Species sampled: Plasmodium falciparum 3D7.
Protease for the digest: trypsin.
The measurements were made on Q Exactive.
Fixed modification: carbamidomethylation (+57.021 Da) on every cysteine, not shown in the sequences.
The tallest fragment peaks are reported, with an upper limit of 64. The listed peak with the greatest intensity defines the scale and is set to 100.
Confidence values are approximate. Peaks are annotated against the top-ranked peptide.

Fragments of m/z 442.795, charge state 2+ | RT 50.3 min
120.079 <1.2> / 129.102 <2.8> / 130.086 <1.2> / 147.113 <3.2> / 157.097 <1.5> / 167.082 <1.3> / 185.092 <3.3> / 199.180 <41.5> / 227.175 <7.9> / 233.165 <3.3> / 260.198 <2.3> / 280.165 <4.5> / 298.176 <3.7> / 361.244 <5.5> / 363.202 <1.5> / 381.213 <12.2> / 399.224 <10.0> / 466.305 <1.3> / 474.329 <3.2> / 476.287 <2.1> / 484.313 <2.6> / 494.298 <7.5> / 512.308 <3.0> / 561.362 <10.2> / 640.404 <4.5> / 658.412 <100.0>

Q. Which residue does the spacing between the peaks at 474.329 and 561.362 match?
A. Gap of 87.033 observed, consistent with residue mass 87.032 for serine (S).

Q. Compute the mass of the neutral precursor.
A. (m/z − 1.00728) × 2 = 883.575 Da.

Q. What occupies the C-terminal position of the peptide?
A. K, lysine.

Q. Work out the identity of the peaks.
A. 147.113 y1 +K, 260.198 y2 +I, 361.244 y3 +T, 474.329 y4 +L, 561.362 y5 +S, 658.412 y6 +P, 227.175 b2 +II, 129.102 y1-18, 130.086 y1-17, 640.404 y6-18, 199.180 a2, 157.097 int(PS-28), 167.082 int(PS-18), 185.092 int(PS), 280.165 int(IPS-18), 298.176 int(IPS), 399.224 int(PSLT), 512.308 int(PSLTI)

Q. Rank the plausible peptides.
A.
- IIPSLTIK [very high]

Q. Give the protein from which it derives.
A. Malate:quinone oxidoreductase (PF3D7_0616800, C6KT09), residues 427 to 434.

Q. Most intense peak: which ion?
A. It is y6 at m/z 658.412: the last 6 residues (PSLTIK), charge 1+.